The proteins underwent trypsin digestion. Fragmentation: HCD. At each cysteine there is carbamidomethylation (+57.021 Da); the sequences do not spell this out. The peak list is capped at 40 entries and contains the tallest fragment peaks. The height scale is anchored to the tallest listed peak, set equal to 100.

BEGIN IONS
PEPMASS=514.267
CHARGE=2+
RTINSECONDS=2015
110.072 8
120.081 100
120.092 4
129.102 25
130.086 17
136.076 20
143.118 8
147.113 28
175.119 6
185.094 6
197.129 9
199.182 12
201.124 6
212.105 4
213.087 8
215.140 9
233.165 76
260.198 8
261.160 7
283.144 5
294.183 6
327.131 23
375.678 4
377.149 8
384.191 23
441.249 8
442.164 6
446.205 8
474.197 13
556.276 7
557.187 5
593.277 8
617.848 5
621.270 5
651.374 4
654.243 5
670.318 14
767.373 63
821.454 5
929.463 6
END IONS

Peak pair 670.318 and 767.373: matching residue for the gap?
A gap of 97.055 fits proline (P), residue mass 97.053.

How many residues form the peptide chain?
8 residues.

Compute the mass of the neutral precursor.
1026.519 Da = 2 × (m/z − 1.00728).

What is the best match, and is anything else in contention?
FIPNDFFK
Confidence: 99%
Other contenders: none in contention

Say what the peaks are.
120.081,Imm-F
129.102,y1-H2O
130.086,y1-NH3
147.113,y1
212.105,int(PN)
233.165,a2
261.160,b2
294.183,y2
327.131,int(PND)
375.678,y6-NH3^2
377.149,int(NDF)
384.191,y6^2
441.249,y3
474.197,int(PNDF)
556.276,y4
621.270,int(PNDFF)
670.318,y5
767.373,y6